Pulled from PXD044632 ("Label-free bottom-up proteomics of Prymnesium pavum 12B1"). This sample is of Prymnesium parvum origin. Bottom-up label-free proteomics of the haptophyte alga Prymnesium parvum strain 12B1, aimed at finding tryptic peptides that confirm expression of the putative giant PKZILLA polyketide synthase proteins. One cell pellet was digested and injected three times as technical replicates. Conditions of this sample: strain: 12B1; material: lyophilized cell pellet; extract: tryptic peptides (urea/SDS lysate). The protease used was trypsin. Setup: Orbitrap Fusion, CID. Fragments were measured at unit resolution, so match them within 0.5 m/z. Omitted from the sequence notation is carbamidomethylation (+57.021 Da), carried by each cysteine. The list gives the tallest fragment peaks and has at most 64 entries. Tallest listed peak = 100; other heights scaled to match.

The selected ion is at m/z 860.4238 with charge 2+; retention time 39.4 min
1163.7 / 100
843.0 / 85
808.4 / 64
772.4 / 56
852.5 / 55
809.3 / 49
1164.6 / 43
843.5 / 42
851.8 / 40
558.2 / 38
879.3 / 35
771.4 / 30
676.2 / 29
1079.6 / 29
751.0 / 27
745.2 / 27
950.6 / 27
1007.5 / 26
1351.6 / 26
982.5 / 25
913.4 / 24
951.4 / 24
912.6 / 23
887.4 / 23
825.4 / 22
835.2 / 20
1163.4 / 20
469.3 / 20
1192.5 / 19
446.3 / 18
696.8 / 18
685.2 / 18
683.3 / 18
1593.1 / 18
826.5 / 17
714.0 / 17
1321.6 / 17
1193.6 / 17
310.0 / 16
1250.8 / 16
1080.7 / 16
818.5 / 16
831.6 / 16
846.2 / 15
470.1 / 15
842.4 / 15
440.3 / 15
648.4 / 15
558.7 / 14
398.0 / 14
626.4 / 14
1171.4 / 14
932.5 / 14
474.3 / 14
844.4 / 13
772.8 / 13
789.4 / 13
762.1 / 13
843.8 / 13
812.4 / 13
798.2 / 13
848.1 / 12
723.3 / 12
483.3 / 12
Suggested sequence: KAVASALEAAGSGSSEER
Reliability: fairly confident
Molecular formula: C69H118N22O29
Calculated monoisotopic mass: 1718.8435 Da
Share of listed intensity explained: 21%
Bonds covered: 6 of 17
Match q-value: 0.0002
Taxon: Prymnesium parvum
Observed mass: 1718.833 Da
Peak labels: {"440.3": "b5-NH3 or y9++", "676.2": "y14++", "808.4": "y8", "851.8": "prec-H2O++", "879.3": "y9", "912.6": "b10", "932.5": "y10-H2O", "950.6": "y10", "1079.6": "y11", "1080.7": "y11 isotope", "1192.5": "y12", "1193.6": "y12 isotope"}